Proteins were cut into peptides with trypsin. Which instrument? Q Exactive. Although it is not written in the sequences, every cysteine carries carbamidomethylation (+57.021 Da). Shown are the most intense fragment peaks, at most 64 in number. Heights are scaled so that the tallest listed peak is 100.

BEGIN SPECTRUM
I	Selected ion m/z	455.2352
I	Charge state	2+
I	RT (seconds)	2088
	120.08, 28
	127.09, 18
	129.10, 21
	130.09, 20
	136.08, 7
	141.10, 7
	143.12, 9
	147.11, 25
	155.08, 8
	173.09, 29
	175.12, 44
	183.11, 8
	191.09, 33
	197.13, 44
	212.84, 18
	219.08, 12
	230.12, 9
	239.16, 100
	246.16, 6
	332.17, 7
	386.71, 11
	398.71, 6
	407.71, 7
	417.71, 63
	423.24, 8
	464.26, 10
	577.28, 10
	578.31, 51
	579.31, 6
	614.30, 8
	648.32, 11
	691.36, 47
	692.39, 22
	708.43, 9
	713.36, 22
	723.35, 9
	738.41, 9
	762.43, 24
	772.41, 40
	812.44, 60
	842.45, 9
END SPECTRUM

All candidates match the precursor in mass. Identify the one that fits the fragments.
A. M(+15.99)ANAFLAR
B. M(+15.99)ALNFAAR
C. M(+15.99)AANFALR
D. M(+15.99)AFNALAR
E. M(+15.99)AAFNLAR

Candidate B.

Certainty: 99%
Peaks accounted for:
m/z 175.12: y1
m/z 246.16: y2
m/z 464.26: y4
m/z 578.31: y5
m/z 762.43: y7
m/z 219.08: b2
m/z 332.17: b3
m/z 155.08: b2-CH4SO
m/z 191.09: a2
m/z 423.24: precursor-CH4SO^2
m/z 120.08: imm F